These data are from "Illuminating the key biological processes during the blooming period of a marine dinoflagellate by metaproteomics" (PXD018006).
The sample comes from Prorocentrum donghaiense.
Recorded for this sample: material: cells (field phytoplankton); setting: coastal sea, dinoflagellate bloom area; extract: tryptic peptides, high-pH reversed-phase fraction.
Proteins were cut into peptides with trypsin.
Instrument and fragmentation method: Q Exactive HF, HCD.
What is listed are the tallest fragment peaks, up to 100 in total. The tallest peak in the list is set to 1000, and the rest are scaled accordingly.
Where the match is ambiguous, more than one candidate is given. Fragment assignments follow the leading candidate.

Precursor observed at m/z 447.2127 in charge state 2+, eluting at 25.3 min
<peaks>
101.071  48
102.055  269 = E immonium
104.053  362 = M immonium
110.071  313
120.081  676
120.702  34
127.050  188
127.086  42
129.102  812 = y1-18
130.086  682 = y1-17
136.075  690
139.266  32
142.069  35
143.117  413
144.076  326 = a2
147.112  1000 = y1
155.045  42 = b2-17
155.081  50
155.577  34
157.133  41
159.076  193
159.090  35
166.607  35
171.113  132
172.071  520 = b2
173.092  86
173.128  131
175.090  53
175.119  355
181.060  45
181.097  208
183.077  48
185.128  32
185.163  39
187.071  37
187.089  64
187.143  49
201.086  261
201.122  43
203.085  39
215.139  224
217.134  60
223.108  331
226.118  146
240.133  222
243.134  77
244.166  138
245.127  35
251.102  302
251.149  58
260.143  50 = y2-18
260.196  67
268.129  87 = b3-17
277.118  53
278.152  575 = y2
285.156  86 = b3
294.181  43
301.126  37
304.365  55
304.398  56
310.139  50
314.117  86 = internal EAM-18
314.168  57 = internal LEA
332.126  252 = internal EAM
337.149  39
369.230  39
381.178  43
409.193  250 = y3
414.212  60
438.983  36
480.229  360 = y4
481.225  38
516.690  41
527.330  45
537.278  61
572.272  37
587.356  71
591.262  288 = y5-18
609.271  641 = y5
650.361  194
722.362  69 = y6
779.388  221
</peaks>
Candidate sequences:
1. NGLEAMMK [99%]
Modifications: none
Chemical formula: C36H64N10O12S2
Precursor error: -4.3 ppm
Explained intensity: 48%
Backbone bonds with an ion: 6 of 7
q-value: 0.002
Measured neutral mass: 892.411 Da
Order not fixed by the main ion series: N1-G2